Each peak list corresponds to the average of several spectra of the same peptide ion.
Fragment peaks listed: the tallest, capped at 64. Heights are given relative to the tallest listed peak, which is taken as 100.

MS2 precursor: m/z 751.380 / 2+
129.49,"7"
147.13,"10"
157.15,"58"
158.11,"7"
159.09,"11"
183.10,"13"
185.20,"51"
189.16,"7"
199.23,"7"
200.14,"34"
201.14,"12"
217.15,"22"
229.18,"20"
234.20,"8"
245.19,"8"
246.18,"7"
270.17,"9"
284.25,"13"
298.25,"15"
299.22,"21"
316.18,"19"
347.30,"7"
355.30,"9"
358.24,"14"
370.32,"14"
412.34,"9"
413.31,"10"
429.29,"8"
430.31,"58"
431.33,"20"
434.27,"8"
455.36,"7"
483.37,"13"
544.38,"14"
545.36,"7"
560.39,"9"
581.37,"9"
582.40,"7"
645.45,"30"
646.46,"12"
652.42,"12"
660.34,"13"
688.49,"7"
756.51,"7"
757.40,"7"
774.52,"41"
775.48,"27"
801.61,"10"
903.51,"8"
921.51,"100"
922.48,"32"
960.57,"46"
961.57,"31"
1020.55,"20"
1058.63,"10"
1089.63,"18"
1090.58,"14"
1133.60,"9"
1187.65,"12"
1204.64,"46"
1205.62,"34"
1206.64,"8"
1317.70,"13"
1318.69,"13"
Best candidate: ALLDEWETNPSVK, very high, 99%
Modified residues: none
Monoisotopic mass: 1500.7460 Da
Residues whose order the peaks leave open: A1-L2, P10-V12
Peak annotations: 147.13 -> y1, 430.31 -> y4, 544.38 -> y5, 645.45 -> y6, 774.52 -> y7, 960.57 -> y8, 1089.63 -> y9, 1204.64 -> y10, 1317.70 -> y11, 185.20 -> b2, 298.25 -> b3, 413.31 -> b4, 229.18 -> y2-NH3, 316.18 -> y3-NH3, 412.34 -> y4-H2O, 756.51 -> y7-H2O, 757.40 -> y7-NH3, 1187.65 -> y10-NH3, 157.15 -> a2, 270.17 -> a3, 159.09 -> Imm-W, 431.33 -> y4 M+1, 646.46 -> y6 M+1, 961.57 -> y8 M+1, 1090.58 -> y9 M+1, 1205.62 -> y10 M+1, 1318.69 -> y11 M+1

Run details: Sample source (organism): Zea mays. Frag. method: HCD. The fragment scans are low resolution (about ±0.5 m/z).